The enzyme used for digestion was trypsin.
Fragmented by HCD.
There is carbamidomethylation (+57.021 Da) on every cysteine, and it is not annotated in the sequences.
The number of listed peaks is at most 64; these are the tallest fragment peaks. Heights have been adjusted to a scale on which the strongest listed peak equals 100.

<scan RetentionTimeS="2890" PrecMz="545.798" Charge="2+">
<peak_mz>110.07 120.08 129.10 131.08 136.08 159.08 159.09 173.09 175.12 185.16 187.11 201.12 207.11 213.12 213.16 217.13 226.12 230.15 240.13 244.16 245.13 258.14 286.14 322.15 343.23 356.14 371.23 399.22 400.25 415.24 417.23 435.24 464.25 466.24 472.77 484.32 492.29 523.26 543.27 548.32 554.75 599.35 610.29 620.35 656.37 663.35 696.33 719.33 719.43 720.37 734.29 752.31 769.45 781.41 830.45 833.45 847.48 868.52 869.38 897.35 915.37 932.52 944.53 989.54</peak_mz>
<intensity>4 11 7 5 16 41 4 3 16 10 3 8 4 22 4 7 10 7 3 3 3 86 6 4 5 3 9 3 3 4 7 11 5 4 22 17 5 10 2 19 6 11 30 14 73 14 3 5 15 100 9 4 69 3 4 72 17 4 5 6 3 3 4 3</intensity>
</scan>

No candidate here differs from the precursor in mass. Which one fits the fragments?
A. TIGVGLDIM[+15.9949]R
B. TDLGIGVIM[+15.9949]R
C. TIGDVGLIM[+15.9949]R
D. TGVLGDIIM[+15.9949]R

Result: D, TGVLGDIIM[+15.9949]R. How many b and y ions match? 9 for A, 6 for B, 8 for C and 15 for D.

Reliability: 99%
Identified fragments: 720.37 is y6, 258.14 is b3, 656.37 is y6-CH4SO, 833.45 is y7, 769.45 is b8, 159.08 is b2, 548.32 is y4, 484.32 is y4-CH4SO, 175.12 is y1, 663.35 is y5, 599.35 is y5-CH4SO, 435.24 is y3, 185.16 is internal-VL-CO, 371.23 is b4, 417.23 is y7(2+), 230.15 is a3, 286.14 is internal-LGD, 343.23 is a4, 131.08 is a2, 322.15 is y2, 213.16 is internal-VL, 868.52 is y8-CH4SO, 932.52 is y8, 240.13 is b3-H2O, 989.54 is y9, 399.22 is internal-LGDI, 543.27 is b6